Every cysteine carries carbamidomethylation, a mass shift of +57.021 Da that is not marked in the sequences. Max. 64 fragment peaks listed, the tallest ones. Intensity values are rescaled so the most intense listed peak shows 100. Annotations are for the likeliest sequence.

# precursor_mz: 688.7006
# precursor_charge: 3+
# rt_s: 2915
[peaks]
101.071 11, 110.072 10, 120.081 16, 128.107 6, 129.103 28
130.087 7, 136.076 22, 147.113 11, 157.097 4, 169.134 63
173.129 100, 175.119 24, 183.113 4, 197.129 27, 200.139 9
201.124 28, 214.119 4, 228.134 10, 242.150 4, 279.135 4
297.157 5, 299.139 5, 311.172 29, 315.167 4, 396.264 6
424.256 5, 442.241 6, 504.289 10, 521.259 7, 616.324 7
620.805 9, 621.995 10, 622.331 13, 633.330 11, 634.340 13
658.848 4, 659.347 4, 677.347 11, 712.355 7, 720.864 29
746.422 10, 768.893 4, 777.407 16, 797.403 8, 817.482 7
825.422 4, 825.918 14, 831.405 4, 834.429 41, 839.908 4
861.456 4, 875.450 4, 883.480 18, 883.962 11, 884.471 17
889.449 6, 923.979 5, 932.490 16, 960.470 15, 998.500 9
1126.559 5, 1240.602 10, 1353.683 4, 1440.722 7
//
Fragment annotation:
175.12: y1
504.29: y4
633.33: y5
746.42: y6
883.48: y7
442.24: y7^2
998.50: y8
1126.56: y9
1240.60: y10
620.81: y10^2
1353.68: y11
677.35: y11^2
1440.72: y12
720.86: y12^2
777.41: y13^2
834.43: y14^2
883.96: y15^2
932.49: y16^2
622.00: y16^3
201.12: b2
712.36: y12-NH3^2
768.89: y13-NH3^2
825.42: y14-H2O^2
825.92: y14-NH3^2
875.45: y15-NH3^2
923.98: y16-NH3^2
183.11: b2-H2O
173.13: a2
169.13: int VP-CO
197.13: int VP
200.14: int NL-CO
214.12: int VN
228.13: int NL
297.16: int NLS-H2O
311.17: int PVN
315.17: int NLS
424.26: int PVNL
101.07: imm Q
110.07: imm H
622.33: y16^3 iso1
884.47: y15^2 iso1
Top hit: TVPVNLSLNQDHLENSKR
How sure: 99%
Chemical formula: C87H146N28O30
Precursor mass error: +1.9 ppm
Matched intensity: 77%
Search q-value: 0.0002
From protein: Grainyhead-like protein 2 homolog (GRHL2, Q6ISB3)
Position in protein: 119-136
Precursor neutral mass: 2063.080 Da

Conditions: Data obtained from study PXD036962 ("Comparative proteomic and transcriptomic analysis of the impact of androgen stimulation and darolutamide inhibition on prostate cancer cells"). Sample: Homo sapiens. Recorded for this sample: strain: VCaP; material: prostate cancer cell line. Digestion was done with trypsin. For these measurements the instrument was Q Exactive Plus and fragmentation was done by HCD.